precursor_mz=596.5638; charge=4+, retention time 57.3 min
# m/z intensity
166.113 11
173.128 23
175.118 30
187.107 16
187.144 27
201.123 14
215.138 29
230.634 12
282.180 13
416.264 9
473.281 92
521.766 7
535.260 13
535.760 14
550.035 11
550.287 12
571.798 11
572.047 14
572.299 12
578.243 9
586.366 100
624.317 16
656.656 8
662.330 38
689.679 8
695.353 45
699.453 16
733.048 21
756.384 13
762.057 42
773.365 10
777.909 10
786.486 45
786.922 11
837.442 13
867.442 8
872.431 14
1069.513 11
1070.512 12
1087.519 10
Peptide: VSIVNHLEFLRDEELEERR
Chance of being right: 99%
Close rivals: -
PTMs: none; Chemical formula: C103H167N31O34; Error: -1.3 ppm; Explained intensity: 38%; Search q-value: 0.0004; Source protein: E3 ubiquitin-protein ligase HUWE1 (HUWE1, Q7Z6Z7); Observed mass: 2382.226 Da; Stretches of unproven order: L7-E16
Ions assigned:
- y2++, 166.113
- y1+, 175.118
- b2+, 187.107
- y3++, 230.634
- b3-H2O+, 282.180
- y16++++, 521.766
- y17++++, 550.035
- y17++++ isotope, 550.287
- y18++++, 571.798
- y18++++ isotope, 572.047
- y18++++ 2nd isotope, 572.299
- y14+++, 624.317
- y15+++, 662.330
- y16+++, 695.353
- y17+++, 733.048
- y18+++, 762.057
- y13++, 867.442

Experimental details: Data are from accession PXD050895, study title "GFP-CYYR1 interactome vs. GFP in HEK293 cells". Sample from Homo sapiens. Conditions of this sample: strain: HEK293; material: cell lysate; extract: GFP-Trap affinity pull-down. The peptides come from proteins digested with trypsin. These are HCD spectra acquired on Q Exactive HF-X.